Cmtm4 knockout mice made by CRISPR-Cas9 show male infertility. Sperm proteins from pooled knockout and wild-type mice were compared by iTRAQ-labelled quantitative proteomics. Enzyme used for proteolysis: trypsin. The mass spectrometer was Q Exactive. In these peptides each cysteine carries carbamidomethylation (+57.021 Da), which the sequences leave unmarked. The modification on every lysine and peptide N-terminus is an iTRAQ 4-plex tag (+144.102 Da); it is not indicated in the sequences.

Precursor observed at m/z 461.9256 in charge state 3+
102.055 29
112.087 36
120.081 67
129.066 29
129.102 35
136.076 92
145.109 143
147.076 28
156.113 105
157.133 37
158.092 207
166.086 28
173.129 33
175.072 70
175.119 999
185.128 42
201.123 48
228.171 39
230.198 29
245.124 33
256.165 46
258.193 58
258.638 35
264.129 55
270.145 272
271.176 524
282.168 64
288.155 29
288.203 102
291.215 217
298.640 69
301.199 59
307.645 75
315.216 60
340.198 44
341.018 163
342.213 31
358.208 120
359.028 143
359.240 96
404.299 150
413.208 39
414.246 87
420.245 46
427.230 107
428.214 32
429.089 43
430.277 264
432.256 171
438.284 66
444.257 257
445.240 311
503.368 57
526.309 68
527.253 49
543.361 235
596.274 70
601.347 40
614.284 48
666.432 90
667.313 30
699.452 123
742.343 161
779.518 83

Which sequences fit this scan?
HMNSAGVLAALR
Assignment confidence: 0.99

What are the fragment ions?
175.119 -> y1+, 288.203 -> y2+, 359.240 -> y3+, 430.277 -> y4+, 543.361 -> y5+, 699.452 -> y7+, 282.168 -> b1+, 413.208 -> b2+, 527.253 -> b3+, 264.129 -> b3++, 614.284 -> b4+, 307.645 -> b4++, 742.343 -> b6+, 158.092 -> y1-NH3+, 271.176 -> y2-NH3+, 342.213 -> y3-NH3+, 596.274 -> b4-H2O+, 298.640 -> b4-H2O++, 667.313 -> b5-H2O+, 129.066 -> AG internal, 157.133 -> LA-CO internal, 185.128 -> LA internal, 256.165 -> LAA internal, 112.087 -> R-NH3 immonium, 145.109 -> intact tag